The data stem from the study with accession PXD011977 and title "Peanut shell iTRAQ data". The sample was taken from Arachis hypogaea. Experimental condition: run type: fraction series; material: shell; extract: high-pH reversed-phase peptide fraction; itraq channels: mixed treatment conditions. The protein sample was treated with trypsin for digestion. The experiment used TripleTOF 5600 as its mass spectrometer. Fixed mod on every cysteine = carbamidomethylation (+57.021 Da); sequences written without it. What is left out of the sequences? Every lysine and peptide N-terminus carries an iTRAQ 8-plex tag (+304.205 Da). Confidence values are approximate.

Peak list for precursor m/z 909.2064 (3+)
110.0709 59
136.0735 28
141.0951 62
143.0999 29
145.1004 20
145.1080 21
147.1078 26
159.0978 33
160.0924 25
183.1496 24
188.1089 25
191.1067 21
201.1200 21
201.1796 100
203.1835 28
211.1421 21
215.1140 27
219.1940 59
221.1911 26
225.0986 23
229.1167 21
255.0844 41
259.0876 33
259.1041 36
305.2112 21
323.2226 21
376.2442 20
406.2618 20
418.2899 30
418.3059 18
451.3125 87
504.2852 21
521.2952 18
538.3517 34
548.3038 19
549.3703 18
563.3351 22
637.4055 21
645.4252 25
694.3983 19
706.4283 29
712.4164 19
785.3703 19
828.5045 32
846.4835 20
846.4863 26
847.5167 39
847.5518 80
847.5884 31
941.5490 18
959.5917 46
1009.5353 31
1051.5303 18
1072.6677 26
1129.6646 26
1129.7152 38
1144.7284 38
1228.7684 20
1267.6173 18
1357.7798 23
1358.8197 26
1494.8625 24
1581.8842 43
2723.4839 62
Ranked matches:
- LGGLNSLLGVEHSPSIPIVSK: secure, 99%
Modifications: only the fixed ones
Chemical formula: C109[13C]14H209N31[15N]2O35
Calculated monoisotopic mass: 2724.5999 Da
Backbone bonds with an ion: 12 of 20
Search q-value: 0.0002
From protein: Protein argonaute (Ahy_A07g031552, A0A445C479)
Marked peaks: 110.0709 Imm-H, 305.2112 cleaved tag, 418.2899 b1, 451.3125 y1, 538.3517 y2, 645.4252 b4, 828.5045 b6-H2O, 846.4863 b6, 847.5518 y5, 959.5917 b7, 1072.6677 b8, 1144.7284 y8, 1228.7684 b10, 1357.7798 b11, 1494.8625 b12, 1581.8842 b13